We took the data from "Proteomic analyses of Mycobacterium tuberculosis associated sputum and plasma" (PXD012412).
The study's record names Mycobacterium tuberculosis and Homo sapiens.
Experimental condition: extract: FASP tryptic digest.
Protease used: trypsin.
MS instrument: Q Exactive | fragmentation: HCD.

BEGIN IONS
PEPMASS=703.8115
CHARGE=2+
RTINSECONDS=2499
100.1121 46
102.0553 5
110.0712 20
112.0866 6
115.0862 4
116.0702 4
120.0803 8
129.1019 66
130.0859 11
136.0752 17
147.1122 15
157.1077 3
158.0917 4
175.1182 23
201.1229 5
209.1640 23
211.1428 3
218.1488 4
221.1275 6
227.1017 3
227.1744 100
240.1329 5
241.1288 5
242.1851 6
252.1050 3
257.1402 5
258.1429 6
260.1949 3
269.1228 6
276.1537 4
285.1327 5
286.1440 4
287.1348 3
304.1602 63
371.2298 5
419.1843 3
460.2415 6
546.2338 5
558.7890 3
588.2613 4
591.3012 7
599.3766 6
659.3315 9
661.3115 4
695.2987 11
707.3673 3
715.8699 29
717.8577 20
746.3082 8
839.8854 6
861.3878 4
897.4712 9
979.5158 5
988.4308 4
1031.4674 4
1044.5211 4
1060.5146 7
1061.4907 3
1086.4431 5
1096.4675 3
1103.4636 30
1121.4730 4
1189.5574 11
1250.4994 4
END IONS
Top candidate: REMEAELEDER
Est. probability: 99%
Precursor error: -4.2 ppm; Cleavages seen: 7 of 10; Neutral mass: 1405.608 Da; Order not fixed by the main ion series: M3-E4, A5-E6, L7-E8
Interpreted peaks: 304.1602 [y_2]; 1103.4636 [b_9]; 175.1182 [y_1]; 695.2987 [p-NH3 2+]; 746.3082 [b_6]; 269.1228 [b_2-NH3]; 112.0866 [R-NH3 immonium]; 102.0553 [E immonium]; 546.2338 [b_4]; 1086.4431 [b_9-NH3]; 988.4308 [b_8]; 158.0917 [y_1-NH3]; 1250.4994 [y_10]; 861.3878 [y_7]; 661.3115 [y_5]; 1121.4730 [y_9]; 287.1348 [y_2-NH3]; 157.1077 [y_1-H2O]; 419.1843 [y_3]